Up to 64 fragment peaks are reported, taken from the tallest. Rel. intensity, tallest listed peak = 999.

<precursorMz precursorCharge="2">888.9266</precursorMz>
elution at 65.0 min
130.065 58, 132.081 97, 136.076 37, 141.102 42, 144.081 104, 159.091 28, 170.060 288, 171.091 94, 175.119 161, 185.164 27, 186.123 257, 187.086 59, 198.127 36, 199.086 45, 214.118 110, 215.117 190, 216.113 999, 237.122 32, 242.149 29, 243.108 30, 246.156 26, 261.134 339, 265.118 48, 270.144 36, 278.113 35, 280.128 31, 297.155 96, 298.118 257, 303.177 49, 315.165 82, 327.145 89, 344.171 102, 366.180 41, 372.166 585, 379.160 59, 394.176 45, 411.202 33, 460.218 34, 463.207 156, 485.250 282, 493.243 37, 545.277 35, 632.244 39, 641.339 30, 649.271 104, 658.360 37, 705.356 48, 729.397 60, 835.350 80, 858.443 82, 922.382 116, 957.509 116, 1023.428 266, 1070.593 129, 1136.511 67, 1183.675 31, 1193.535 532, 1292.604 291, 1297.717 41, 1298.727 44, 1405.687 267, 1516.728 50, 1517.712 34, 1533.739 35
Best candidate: [+57.0215]-WQLVGITSWGEGC[+57.0215]AR
Probability: 0.85
Lower-ranked matches: other (0.15)
PTMs: carbamidomethylation on the N-terminus and carbamidomethylation on C13
Formula: C78H117N23O23S
Calculated mass: 1775.8413 Da
Share of listed intensity explained: 55%
Cleavages seen: 12 of 14
Protein: Plasma kallikrein (Klkb1, P26262)
Residues: 590-604
Precursor neutral mass: 1775.839 Da
Fragment ions:
159.091	immonium W
175.119	y(1)+
216.113	a(1)+
242.149	internal QL
246.156	y(2)+
344.171	a(2)+
372.166	b(2)+
463.207	y(4)+
485.250	b(3)+
632.244	y(6)-NH3+
641.339	b(5)+
649.271	y(6)+
835.350	y(7)+
922.382	y(8)+
1023.428	y(9)+
1136.511	y(10)+
1193.535	y(11)+
1292.604	y(12)+
1405.687	y(13)+
1516.728	y(14)-NH3+
1533.739	y(14)+

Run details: Source organism: Mus musculus. The sample: strain: CD1; material: plasma; extract: heparin-bound fraction; health: normal pancreas. The peptides come from proteins digested with trypsin. These spectra were measured on Q Exactive.